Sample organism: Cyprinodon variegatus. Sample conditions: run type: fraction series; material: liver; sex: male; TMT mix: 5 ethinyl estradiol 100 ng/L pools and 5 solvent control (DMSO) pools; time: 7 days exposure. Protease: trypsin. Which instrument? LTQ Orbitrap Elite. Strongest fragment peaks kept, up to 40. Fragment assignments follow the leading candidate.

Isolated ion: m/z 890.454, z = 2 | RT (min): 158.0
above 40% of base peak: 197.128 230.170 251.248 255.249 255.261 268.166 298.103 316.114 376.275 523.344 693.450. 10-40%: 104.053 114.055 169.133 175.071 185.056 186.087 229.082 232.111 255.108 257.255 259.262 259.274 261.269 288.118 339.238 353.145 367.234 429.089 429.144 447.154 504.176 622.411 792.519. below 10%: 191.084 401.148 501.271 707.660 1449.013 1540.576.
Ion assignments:
| m/z | ion |
|---|---|
| 316.114 | b3 |
| 523.344 | y2 |
| 298.103 | b3-H2O |
| 376.275 | y1 |
| 268.166 | internal PVA |
| 230.170 | whole tag |
| 693.450 | y4 |
| 197.128 | internal VP |
| 229.082 | b2 |
| 622.411 | y3 |
| 288.118 | a3 |
| 169.133 | internal VP-CO |
| 429.144 | b4-H2O |
| 186.087 | internal GQ |
| 104.053 | Imm-M |
| 114.055 | b1 |
| 367.234 | internal VPVA |
| 447.154 | b4 |
| 792.519 | y5 |
| 504.176 | b5 |
Possible peptides:
1. [+42.0106]-ADSMGQC[+57.0215]VPVAVFK[+229.1629] (confidence 99%)
PTMs: acetylation on the N-terminus, carbamidomethylation on C7 and a TMT 6/10/11-plex tag on K14
Formula: C75[13C]4H127N18[15N]O23S2
Monoisotopic mass: 1778.8898 Da
Share of listed intensity explained: 65%
Backbone bonds with an ion: 10 of 13
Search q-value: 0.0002
Protein: GTP-binding nuclear protein Ran (A0A3Q2DE94)
Residues: 2-15
Measured neutral mass: 1778.893 Da